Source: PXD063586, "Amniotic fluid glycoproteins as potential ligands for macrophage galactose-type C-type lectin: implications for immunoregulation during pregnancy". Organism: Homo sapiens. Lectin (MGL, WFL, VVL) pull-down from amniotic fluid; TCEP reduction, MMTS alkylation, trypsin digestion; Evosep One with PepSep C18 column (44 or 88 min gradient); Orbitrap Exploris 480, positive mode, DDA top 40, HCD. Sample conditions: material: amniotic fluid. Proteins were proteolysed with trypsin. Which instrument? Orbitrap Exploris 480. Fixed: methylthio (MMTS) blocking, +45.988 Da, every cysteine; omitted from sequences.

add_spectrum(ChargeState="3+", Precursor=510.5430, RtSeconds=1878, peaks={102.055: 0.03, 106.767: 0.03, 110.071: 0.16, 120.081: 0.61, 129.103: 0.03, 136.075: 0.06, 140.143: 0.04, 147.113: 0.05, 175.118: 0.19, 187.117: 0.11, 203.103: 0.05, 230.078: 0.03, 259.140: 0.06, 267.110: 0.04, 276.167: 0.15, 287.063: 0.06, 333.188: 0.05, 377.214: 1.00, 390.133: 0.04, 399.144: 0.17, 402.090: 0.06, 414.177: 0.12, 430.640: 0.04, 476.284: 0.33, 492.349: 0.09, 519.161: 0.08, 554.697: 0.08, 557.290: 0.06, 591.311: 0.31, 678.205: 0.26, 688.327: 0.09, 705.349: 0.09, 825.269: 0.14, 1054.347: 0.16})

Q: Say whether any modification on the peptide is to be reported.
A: Yes. Present: deamidation on N5.

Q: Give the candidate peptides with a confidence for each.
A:
1. FEHCN(+0.98)FNDVTTR (0.98)

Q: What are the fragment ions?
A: 102.055 is immonium E, 110.071 is immonium H, 120.081 is immonium F, 175.118 is y(1), 203.103 is int TT, 230.078 is int ND, 259.140 is y(2)-NH3, 267.110 is int EH, 276.167 is y(2), 287.063 is int HC, 377.214 is y(3), 402.090 is int HCN(+0.98), 414.177 is b(3), 476.284 is y(4), 519.161 is b(8)-NH3^2, 591.311 is y(5), 678.205 is b(5), 688.327 is y(6)-NH3, 705.349 is y(6), 825.269 is b(6), 1054.347 is b(8)

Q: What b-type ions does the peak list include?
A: b3, b5, b6 and b8.

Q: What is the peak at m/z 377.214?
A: mz=377.214; ion=y(3); description=the last 3 residues (TTR), charge 1+

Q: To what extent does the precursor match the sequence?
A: Expected m/z 510.5431; deviation -0.2 ppm.